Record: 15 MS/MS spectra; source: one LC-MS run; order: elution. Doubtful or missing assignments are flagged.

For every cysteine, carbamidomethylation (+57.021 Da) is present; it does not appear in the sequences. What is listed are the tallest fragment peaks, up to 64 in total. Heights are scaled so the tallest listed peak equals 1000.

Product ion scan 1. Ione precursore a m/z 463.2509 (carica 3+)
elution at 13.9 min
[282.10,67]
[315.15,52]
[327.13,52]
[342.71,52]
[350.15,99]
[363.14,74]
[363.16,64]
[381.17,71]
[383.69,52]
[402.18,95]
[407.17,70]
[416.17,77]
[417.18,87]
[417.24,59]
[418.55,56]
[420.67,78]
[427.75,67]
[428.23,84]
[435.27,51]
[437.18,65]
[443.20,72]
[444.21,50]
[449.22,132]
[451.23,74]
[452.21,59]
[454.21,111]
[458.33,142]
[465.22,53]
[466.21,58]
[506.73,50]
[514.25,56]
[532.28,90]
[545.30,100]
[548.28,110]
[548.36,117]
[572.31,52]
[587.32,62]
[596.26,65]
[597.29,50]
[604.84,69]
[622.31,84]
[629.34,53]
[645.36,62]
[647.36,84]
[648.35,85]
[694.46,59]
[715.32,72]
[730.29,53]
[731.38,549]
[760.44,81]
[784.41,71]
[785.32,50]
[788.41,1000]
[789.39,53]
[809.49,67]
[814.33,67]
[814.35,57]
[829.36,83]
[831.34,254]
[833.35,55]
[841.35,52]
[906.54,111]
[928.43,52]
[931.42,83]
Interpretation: TNEHPDHVVVIK, highly likely
Explained intensity: 14%
Labelled peaks: 327.13 (b3-18); 407.17 (b7-18^2); 416.17 (b7^2); 458.33 (y4); 506.73 (b9-17^2); 694.46 (y6); 809.49 (y7); 831.34 (b7); 906.54 (y8)

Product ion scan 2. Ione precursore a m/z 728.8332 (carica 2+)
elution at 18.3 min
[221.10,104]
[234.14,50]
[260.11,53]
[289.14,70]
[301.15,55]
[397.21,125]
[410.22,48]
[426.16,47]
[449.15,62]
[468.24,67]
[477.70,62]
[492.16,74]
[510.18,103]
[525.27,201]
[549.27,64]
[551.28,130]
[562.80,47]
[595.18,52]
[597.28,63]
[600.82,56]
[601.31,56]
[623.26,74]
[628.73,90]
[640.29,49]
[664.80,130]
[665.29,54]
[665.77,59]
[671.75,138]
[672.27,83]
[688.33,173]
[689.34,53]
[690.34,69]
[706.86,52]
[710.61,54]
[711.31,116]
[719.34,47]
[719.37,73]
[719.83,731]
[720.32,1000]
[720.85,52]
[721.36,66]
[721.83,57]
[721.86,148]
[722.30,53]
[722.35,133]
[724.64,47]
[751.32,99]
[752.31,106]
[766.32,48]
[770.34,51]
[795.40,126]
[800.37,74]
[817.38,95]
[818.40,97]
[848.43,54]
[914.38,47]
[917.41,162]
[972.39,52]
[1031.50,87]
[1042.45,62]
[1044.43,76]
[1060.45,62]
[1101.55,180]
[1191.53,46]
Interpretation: QHCTLEYGAYSK, almost certain
Explained intensity: 51%
Labelled peaks: 234.14 (y2); 397.21 (y3); 426.16 (b3); 468.24 (y4); 510.18 (b4-17); 525.27 (y5); 623.26 (b5-17); 640.29 (b5); 664.80 (y11^2); 688.33 (y6); 719.83 (p-18^2); 720.32 (p-17^2); 751.32 (b6-18); 752.31 (b6-17); 817.38 (y7); 914.38 (b7-18); 972.39 (b8-17); 1031.50 (y9); 1042.45 (b9-18); 1060.45 (b9); 1191.53 (y10)

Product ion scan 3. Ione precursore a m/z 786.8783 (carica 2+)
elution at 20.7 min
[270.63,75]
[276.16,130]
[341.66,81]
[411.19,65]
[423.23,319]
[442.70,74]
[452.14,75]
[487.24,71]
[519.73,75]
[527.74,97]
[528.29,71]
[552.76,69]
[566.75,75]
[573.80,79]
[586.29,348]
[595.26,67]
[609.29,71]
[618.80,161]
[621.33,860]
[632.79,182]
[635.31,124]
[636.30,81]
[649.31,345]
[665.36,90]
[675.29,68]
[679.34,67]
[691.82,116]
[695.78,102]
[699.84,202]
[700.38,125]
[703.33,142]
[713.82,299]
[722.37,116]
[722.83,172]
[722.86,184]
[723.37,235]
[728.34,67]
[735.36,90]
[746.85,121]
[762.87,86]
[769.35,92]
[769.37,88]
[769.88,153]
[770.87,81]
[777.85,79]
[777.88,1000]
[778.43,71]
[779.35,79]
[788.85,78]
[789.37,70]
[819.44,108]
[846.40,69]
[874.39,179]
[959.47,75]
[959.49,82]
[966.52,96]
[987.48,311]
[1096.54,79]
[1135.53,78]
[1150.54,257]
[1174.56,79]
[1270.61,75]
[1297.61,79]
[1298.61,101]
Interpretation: ESDKREEIYFEK, almost certain
Explained intensity: 49%
Labelled peaks: 276.16 (y2); 423.23 (y3); 586.29 (y4); 621.33 (y9^2); 649.31 (b10^2); 713.82 (b11^2); 722.37 (y11^2); 777.88 (p-18^2); 846.40 (a7); 874.39 (b7); 959.49 (a8); 987.48 (b8); 1096.54 (y8-17); 1150.54 (b9); 1297.61 (b10); 1298.61 (b10 iso1)

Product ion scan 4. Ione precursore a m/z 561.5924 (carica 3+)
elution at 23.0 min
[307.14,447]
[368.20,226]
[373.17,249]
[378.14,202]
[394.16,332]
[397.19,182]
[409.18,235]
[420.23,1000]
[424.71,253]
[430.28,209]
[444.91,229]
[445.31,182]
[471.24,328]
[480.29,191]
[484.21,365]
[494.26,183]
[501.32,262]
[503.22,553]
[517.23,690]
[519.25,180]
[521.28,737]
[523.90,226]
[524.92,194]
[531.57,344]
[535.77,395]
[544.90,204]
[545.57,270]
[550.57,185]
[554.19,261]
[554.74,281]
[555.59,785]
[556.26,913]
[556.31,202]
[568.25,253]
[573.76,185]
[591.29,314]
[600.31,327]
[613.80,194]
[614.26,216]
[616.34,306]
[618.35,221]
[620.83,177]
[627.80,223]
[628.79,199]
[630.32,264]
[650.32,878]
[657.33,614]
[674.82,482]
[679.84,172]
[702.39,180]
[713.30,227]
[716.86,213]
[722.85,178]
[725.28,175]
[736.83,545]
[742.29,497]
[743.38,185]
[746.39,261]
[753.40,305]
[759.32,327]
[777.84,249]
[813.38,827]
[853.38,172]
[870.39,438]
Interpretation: (-17.03)-QEEDKEKYETLCK, almost certain
Explained intensity: 40%
Labelled peaks: 307.14 (y2); 373.17 (EDK internal); 394.16 (YET internal); 420.23 (y3); 471.24 (y7^2); 517.23 (b8^2); 521.28 (y4); 535.77 (y8^2); 555.59 (p-18^3); 591.29 (y9-17^2); 650.32 (y5); 657.33 (y10^2); 742.29 (b6); 813.38 (y6); 870.39 (b7)
Probable second peptide in the scan: NPNNCVTMHDAGVVR [z=3] - 430.28 (y4); 501.32 (y5); 616.34 (y6); 753.40 (y7)

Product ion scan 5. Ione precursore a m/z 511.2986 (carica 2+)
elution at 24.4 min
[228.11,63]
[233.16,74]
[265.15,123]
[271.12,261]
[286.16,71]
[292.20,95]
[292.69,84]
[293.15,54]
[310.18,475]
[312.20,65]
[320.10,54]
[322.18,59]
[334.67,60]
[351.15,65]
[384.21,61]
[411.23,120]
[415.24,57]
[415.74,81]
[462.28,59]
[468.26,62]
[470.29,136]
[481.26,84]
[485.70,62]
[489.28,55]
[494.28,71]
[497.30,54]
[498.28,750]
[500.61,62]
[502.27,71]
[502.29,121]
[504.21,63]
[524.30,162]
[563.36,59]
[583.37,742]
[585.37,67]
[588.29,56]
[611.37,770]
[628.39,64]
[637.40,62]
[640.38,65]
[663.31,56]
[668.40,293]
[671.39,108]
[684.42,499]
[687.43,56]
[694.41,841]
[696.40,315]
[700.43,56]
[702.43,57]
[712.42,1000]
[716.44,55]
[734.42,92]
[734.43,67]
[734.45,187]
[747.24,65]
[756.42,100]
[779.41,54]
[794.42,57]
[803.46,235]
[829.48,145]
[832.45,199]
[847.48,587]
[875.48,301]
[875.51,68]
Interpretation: MRPLITYK, almost certain
Explained intensity: 64%
Labelled peaks: 271.12 (b2-17); 293.15 (y2-17); 310.18 (y2); 411.23 (y3); 470.29 (a4); 481.26 (b4-17); 498.28 (b4); 502.29 (p-18^2); 524.30 (y4); 583.37 (a5); 611.37 (b5); 684.42 (a6); 694.41 (b6-18); 712.42 (b6); 716.44 (y6-18); 734.45 (y6); 847.48 (a7); 875.48 (b7)

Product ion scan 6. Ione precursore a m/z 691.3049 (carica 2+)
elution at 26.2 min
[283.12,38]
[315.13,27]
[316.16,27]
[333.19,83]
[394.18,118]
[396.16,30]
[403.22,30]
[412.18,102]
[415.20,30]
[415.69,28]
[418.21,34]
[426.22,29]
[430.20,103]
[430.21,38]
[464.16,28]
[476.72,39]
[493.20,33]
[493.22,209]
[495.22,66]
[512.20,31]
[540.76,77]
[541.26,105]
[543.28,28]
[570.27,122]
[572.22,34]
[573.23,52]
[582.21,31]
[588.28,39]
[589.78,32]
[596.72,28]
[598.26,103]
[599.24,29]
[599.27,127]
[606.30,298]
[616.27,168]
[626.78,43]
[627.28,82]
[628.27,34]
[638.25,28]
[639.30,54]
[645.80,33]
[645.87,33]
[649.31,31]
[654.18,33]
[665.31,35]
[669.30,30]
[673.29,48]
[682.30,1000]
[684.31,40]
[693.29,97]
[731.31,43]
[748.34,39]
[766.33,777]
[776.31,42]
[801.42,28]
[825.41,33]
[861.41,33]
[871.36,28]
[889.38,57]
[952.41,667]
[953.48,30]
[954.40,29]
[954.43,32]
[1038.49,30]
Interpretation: EGDKWCLCASR, almost certain
Explained intensity: 65%
Labelled peaks: 316.16 (y3-17); 333.19 (y3); 412.18 (b4-18); 430.20 (b4); 493.22 (y4); 540.76 (y8^2); 588.28 (y5-18); 598.26 (y9^2); 599.24 (b5-17); 606.30 (y5); 616.27 (b5); 626.78 (y10^2); 682.30 (p-18^2); 766.33 (y6); 776.31 (b6); 889.38 (b7); 952.41 (y7)

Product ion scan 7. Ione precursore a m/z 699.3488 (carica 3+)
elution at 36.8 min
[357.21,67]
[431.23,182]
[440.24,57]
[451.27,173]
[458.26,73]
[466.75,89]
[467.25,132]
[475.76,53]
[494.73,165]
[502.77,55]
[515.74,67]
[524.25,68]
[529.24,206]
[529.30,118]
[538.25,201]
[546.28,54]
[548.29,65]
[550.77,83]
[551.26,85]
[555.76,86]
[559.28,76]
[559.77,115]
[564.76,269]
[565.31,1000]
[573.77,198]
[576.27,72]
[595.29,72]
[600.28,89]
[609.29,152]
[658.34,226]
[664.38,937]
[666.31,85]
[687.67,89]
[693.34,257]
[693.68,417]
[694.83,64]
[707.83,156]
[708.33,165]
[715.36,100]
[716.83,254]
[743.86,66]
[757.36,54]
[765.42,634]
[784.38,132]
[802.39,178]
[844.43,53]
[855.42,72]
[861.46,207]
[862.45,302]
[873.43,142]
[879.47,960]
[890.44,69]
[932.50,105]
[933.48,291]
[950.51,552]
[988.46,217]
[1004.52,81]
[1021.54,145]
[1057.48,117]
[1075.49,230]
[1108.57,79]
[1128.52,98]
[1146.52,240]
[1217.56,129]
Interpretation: VKETAADSADSAANTVNYLR, almost certain
Explained intensity: 88%
Labelled peaks: 357.21 (b3); 431.23 (y7-18^2); 451.27 (y3); 458.26 (b4); 466.75 (y8-18^2); 475.76 (y8^2); 494.73 (b10^2); 502.77 (y9-17^2); 529.24 (b11-18^2); 529.30 (b5); 538.25 (b11^2); 546.28 (y10-17^2); 548.29 (y4-17); 564.76 (b12-18^2); 565.31 (y4); 573.77 (b12^2); 600.28 (b13-18^2); 609.29 (b13^2); 664.38 (y5); 666.31 (b14^2); 693.34 (p-18^3); 693.68 (p-17^3); 707.83 (b15-18^2); 708.33 (b15-17^2); 715.36 (b7); 716.83 (b15^2); 757.36 (b16-18^2); 765.42 (y6); 784.38 (y15^2); 802.39 (b8); 855.42 (b9-18); 861.46 (y7-18); 862.45 (y7-17); 873.43 (b9); 879.47 (y7); 932.50 (y8-18); 933.48 (y8-17); 950.51 (y8); 988.46 (b10); 1004.52 (y9-17); 1021.54 (y9); 1057.48 (b11-18); 1075.49 (b11); 1108.57 (y10); 1128.52 (b12-18); 1146.52 (b12); 1217.56 (b13)

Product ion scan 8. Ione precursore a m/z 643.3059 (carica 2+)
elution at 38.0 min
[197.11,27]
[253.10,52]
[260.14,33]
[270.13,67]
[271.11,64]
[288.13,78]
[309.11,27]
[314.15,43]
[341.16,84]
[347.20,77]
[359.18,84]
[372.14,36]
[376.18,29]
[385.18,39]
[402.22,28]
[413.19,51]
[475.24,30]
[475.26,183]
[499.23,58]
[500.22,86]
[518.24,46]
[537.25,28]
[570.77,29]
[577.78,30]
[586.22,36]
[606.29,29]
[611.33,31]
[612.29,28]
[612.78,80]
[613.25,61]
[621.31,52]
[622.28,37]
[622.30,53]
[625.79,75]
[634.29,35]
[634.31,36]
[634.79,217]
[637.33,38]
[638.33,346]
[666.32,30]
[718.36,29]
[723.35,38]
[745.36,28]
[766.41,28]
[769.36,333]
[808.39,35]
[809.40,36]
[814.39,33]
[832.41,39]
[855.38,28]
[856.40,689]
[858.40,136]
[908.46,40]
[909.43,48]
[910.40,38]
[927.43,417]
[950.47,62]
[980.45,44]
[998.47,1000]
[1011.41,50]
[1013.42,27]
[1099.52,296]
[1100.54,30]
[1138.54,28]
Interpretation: WTAASMYQATR, almost certain
Explained intensity: 70%
Labelled peaks: 260.14 (a2); 270.13 (b2-18); 288.13 (b2); 341.16 (b3-18); 347.20 (y3); 359.18 (b3); 376.18 (y6-18^2); 385.18 (y6^2); 475.26 (y4); 499.23 (b5-18); 621.31 (y5-17); 634.29 (p-18^2); 634.79 (p-17^2); 638.33 (y5); 769.36 (y6); 856.40 (y7); 909.43 (y8-18); 910.40 (y8-17); 927.43 (y8); 980.45 (y9-18); 998.47 (y9); 1099.52 (y10)

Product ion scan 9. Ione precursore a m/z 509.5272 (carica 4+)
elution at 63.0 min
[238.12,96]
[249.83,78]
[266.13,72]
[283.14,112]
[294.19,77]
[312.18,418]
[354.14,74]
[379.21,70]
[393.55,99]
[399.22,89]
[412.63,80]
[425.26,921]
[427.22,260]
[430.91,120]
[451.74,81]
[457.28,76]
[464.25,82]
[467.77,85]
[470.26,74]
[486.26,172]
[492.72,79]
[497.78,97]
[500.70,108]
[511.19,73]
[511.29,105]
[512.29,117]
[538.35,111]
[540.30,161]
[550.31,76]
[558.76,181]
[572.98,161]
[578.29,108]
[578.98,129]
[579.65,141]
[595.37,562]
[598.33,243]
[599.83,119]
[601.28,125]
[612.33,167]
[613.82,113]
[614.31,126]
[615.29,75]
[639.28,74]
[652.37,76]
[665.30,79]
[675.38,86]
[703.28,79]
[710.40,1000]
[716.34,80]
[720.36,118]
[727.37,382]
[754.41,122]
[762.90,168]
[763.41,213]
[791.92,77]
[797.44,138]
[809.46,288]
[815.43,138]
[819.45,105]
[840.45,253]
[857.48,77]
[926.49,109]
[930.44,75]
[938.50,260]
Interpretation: DGKPITDIKEEVDGLIHR, almost certain
Explained intensity: 59%
Labelled peaks: 283.14 (b3-18); 312.18 (y2); 399.22 (y10^3); 425.26 (y3); 427.22 (PITD internal); 511.29 (b5); 538.35 (y4); 540.30 (PITDI internal); 578.98 (y15^3); 595.37 (y5); 598.33 (y10^2); 612.33 (b6); 613.82 (b11^2); 710.40 (y6); 727.37 (b7); 762.90 (y13^2); 763.41 (y13^2 iso1); 809.46 (y7); 819.45 (y14^2); 840.45 (b8); 938.50 (y8)

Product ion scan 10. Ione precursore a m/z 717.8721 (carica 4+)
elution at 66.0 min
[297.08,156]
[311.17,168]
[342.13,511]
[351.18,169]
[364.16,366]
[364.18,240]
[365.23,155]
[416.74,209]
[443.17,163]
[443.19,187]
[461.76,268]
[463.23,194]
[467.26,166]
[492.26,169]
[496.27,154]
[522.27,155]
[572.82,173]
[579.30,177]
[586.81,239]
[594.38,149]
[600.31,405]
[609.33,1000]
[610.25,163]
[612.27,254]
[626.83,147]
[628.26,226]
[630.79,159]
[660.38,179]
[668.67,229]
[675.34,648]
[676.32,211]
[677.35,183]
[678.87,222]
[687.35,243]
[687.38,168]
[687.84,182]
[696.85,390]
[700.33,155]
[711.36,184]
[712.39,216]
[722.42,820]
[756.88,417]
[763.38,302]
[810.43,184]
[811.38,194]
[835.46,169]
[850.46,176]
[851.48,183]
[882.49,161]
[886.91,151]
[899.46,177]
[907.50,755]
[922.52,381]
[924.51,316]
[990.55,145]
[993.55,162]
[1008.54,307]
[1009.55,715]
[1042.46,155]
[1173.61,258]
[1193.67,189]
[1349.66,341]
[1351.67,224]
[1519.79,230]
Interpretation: YSIYVHPNVVIAYPDETGQLPEHVK, highly likely
Explained intensity: 44%
Protein: Ubiquitin carboxyl-terminal hydrolase (XAT740_LOCUS38063, A0A815R6K5)
Labelled peaks: 311.17 (PNV internal); 342.13 (PDE internal); 364.18 (b3); 365.23 (y3-18); 416.74 (y7-18^2); 463.23 (PEHV internal); 496.27 (y9-17^2); 586.81 (b10^2); 609.33 (y5); 628.26 (PDETGQ internal); 675.34 (y12^2); 678.87 (b12^2); 722.42 (y6); 756.88 (y13^2); 763.38 (b6); 850.46 (y7); 907.50 (y8); 990.55 (y9-18); 1008.54 (y9); 1349.66 (y12); 1519.79 (b13)

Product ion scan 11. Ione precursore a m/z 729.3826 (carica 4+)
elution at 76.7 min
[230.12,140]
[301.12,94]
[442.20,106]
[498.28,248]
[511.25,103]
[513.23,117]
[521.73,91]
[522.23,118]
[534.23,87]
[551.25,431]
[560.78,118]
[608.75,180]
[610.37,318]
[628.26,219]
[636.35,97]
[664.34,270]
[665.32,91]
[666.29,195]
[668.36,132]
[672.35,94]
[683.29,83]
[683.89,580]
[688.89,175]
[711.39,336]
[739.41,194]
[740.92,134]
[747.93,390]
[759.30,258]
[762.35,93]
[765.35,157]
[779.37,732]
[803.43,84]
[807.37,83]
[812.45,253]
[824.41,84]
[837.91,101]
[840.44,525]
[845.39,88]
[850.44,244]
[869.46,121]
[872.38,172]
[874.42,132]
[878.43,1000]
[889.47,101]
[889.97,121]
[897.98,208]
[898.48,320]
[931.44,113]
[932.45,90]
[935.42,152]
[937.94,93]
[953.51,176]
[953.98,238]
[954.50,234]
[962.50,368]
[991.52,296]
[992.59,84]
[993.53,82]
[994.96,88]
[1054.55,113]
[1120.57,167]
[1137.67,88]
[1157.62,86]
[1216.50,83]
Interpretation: LAHVVQCSPQLRELYIEQNLQYGR, about even
Labelled peaks: 560.78 (b10^2); 636.35 (y5); 878.43 (y7); 889.47 (b15-17^2); 889.97 (b15-17^2 iso1); 897.98 (b15^2); 898.48 (b15^2 iso1); 953.51 (y15-17^2); 954.50 (b16^2); 1120.57 (b10)

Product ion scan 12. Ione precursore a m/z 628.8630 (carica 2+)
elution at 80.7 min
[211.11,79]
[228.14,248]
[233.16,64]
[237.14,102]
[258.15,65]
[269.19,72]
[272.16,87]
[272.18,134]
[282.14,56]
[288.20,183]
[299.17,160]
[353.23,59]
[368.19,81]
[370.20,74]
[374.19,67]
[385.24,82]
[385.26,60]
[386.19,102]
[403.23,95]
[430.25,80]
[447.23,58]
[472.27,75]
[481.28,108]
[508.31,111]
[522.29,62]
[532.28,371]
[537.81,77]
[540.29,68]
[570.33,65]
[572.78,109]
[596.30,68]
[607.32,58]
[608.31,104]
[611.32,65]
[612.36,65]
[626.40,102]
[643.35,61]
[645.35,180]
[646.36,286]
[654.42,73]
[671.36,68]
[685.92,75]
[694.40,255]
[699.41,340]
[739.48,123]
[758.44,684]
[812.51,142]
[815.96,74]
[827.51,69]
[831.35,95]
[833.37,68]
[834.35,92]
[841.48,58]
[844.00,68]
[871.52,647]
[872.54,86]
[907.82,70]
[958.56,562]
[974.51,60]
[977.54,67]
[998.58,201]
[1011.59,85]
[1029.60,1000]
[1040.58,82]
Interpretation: NIASILLEDIR, highly likely; or NIASILIEDIR, less likely
These differ only by I and L, which have the same mass.
Explained intensity: 52%
Labelled peaks, assuming the first: 211.11 (b2-17); 228.14 (b2); 272.16 (IAS internal); 282.14 (b3-17); 288.20 (y2); 299.17 (b3); 368.19 (b4-18); 385.24 (IASI internal); 403.23 (y3); 481.28 (b5-18); 532.28 (y4); 612.36 (b6); 645.35 (y5); 758.44 (y6); 871.52 (y7); 958.56 (y8); 1011.59 (y9-18); 1029.60 (y9)

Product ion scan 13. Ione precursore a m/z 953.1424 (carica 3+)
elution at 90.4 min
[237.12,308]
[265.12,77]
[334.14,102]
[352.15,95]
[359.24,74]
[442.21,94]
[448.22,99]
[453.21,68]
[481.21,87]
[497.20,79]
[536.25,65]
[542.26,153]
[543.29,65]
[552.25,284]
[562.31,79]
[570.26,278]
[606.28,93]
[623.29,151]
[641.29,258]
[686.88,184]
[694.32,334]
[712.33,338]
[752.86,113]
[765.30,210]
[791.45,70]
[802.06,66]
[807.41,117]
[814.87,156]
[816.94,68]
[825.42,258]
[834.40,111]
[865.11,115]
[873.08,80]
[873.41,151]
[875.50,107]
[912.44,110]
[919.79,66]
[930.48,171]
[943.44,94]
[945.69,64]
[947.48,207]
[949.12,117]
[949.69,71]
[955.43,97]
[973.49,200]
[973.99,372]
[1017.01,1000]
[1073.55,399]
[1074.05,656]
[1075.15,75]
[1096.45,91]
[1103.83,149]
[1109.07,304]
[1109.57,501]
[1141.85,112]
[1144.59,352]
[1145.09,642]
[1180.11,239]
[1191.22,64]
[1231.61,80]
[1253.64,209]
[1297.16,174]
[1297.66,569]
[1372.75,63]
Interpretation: TYSFAAAISSNDEKPNWNELFILAR, highly likely
Explained intensity: 69%
Labelled peaks: 237.12 (a2); 265.12 (b2); 334.14 (b3-18); 352.15 (b3); 359.24 (y3); 481.21 (b4-18); 552.25 (b5-18); 570.26 (b5); 623.29 (b6-18); 641.29 (b6); 686.88 (y11^2); 694.32 (b7-18); 712.33 (b7); 807.41 (b8-18); 825.42 (b8); 865.11 (y23^3); 912.44 (b9); 947.48 (p-17^3); 973.49 (y16^2); 973.99 (y16^2 iso1); 1017.01 (y17^2); 1073.55 (y18^2); 1074.05 (y18^2 iso1); 1109.07 (y19^2); 1109.57 (y19^2 iso1); 1144.59 (y20^2); 1145.09 (y20^2 iso1); 1180.11 (y21^2); 1253.64 (y22^2); 1297.16 (y23^2); 1372.75 (y11)

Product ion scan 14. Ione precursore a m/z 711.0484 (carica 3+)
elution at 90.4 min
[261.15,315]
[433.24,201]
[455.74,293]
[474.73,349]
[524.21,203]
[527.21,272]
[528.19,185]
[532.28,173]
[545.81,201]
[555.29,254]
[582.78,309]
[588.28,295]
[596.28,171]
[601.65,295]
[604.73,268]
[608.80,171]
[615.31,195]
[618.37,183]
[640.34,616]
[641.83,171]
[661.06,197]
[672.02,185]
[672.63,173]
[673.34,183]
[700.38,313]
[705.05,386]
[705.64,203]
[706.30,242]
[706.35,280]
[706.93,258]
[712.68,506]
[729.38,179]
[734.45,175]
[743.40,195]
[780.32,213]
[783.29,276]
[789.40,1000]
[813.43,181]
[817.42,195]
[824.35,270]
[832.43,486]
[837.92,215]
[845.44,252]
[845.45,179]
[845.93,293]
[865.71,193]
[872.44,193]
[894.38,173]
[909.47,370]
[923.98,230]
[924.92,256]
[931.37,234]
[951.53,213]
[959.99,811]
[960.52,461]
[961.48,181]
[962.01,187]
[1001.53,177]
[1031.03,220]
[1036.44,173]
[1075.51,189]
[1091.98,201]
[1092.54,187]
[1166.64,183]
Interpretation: VLTQLEELLSDMKQEINK, highly likely
Explained intensity: 21%
Labelled peaks: 261.15 (y2); 640.34 (y16^3); 705.05 (p-18^3); 813.43 (b7); 845.44 (y14^2); 845.93 (y14^2 iso1); 909.47 (y15^2); 959.99 (y16^2); 1075.51 (y9-17); 1092.54 (y9)

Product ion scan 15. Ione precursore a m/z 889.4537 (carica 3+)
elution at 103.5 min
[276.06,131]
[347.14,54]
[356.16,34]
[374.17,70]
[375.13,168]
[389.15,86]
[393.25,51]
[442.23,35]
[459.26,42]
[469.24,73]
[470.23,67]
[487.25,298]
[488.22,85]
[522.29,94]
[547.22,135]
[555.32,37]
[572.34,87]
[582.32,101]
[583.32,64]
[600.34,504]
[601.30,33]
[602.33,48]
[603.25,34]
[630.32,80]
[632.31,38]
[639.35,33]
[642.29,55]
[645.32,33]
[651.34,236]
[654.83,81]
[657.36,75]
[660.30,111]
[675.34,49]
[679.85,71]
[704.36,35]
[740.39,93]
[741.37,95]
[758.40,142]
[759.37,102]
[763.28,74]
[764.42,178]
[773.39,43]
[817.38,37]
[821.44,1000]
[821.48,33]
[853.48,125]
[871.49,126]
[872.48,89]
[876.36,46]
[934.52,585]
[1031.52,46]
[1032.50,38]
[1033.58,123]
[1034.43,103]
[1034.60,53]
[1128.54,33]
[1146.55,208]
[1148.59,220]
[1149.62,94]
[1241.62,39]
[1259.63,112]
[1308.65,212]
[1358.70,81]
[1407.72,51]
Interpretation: TGSQLIGTICDLVCDVVGIEEFIK, almost certain
Explained intensity: 53%
Labelled peaks: 276.06 (CD internal); 356.16 (b4-18); 374.17 (b4); 375.13 (VCD internal); 389.15 (ICD internal); 459.26 (y8-17^2); 469.24 (b5-18); 470.23 (b5-17); 487.25 (b5); 488.22 (CDLV internal); 572.34 (a6); 582.32 (b6-18); 600.34 (b6); 639.35 (b7-18); 654.83 (y11^2); 657.36 (b7); 704.36 (y12^2); 740.39 (b8-18); 741.37 (b8-17); 758.40 (b8); 853.48 (b9-18); 871.49 (b9); 934.52 (y8); 1031.52 (b10); 1128.54 (b11-18); 1146.55 (b11); 1241.62 (b12-18); 1259.63 (b12); 1308.65 (y11); 1358.70 (b13); 1407.72 (y12)

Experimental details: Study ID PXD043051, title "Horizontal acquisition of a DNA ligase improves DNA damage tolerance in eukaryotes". Sample source (organism): Adineta vaga. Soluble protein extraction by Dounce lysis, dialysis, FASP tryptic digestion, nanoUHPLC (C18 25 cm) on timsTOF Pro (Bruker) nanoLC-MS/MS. Digestion: trypsin. The data come from timsTOF Pro.